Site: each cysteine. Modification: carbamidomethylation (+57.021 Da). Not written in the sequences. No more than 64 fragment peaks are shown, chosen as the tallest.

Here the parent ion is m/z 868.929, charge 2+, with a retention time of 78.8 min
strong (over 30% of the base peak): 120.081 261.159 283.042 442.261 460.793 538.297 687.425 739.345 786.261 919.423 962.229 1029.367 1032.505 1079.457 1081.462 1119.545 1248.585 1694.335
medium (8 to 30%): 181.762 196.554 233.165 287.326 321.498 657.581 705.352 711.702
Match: LFVEESIHDEYISR, probability 0.90
Mods: none
Molecular formula: C78H117N19O26
Calculated monoisotopic mass: 1735.8417 Da
Bond coverage: 6 of 13
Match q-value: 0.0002
Source protein: 10-formyltetrahydrofolate dehydrogenase (ALDH1L2, A0A671WGF7)
Organism: Sparus aurata
Precursor neutral mass: 1735.843 Da
Residues the ladder does not order: L1-F2, V3-E4, H8-E10, Y11-R14
Ions assigned: 120.081 = immonium F; 233.165 = a2; 261.159 = b2; 538.297 = y4; 705.352 = b6; 919.423 = y7; 1032.505 = y8; 1119.545 = y9; 1248.585 = y10

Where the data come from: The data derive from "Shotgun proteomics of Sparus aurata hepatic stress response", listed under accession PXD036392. The sample originates from Sparus aurata. Digestion: trypsin. The peptides were measured on Q Exactive.